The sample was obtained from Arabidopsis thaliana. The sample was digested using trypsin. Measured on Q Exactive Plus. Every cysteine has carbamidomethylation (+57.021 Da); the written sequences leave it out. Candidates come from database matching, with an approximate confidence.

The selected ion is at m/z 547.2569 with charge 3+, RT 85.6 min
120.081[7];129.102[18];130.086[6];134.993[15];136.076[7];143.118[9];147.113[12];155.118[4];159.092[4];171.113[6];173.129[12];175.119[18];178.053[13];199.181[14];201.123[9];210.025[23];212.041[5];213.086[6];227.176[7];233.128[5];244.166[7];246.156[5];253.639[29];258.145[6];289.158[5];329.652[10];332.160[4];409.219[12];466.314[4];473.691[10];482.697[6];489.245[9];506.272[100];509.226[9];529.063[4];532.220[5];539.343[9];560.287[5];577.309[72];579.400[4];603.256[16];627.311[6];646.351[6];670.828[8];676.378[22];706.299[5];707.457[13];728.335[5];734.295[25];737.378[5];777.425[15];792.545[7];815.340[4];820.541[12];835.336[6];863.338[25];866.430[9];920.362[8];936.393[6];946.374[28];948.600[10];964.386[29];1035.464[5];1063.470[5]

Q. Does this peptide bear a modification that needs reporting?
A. No, none.

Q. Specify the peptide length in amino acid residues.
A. The peptide has 14 residues.

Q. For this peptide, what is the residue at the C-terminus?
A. Arginine, i.e. R.

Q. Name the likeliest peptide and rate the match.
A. MERDAMETVAPYAR
Confidence: 0.99
Could also be: none

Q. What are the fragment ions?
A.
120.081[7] ?;129.102[18] ?;130.086[6] ?;134.993[15] ?;136.076[7] immonium Y;143.118[9] int(VA-CO);147.113[12] ?;155.118[4] ?;159.092[4] ?;171.113[6] int(VA);173.129[12] int(TV-CO);175.119[18] y_1;178.053[13] ?;199.181[14] ?;201.123[9] int(TV);210.025[23] ?;212.041[5] ?;213.086[6] ?;227.176[7] ?;233.128[5] ?;244.166[7] ?;246.156[5] y_2;253.639[29] y_4 2+;258.145[6] ?;289.158[5] y_5 2+;329.652[10] ?;332.160[4] int(APY);409.219[12] y_3;466.314[4] ?;473.691[10] b_8-H2O 2+;482.697[6] b_8 2+;489.245[9] y_4-NH3;506.272[100] y_4;509.226[9] ?;529.063[4] ?;532.220[5] b_4;539.343[9] ?;560.287[5] y_5-NH3;577.309[72] y_5;579.400[4] ?;603.256[16] b_5;627.311[6] ?;646.351[6] ?;670.828[8] ?;676.378[22] y_6;706.299[5] a_6;707.457[13] ?;728.335[5] ?;734.295[25] b_6;737.378[5] ?;777.425[15] y_7;792.545[7] ?;815.340[4] ?;820.541[12] ?;835.336[6] ?;863.338[25] b_7;866.430[9] ?;920.362[8] ?;936.393[6] a_8;946.374[28] b_8-H2O;948.600[10] ?;964.386[29] b_8;1035.464[5] ?;1063.470[5] ?

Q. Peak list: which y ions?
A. y1, y2, y3, y4, y5, y6 and y7.

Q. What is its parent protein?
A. Peroxygenase 2 (PXG2, Q9FLN9), residues 7 to 20.

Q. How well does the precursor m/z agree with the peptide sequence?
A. A theoretical m/z of 547.2571 puts the error at -0.3 ppm.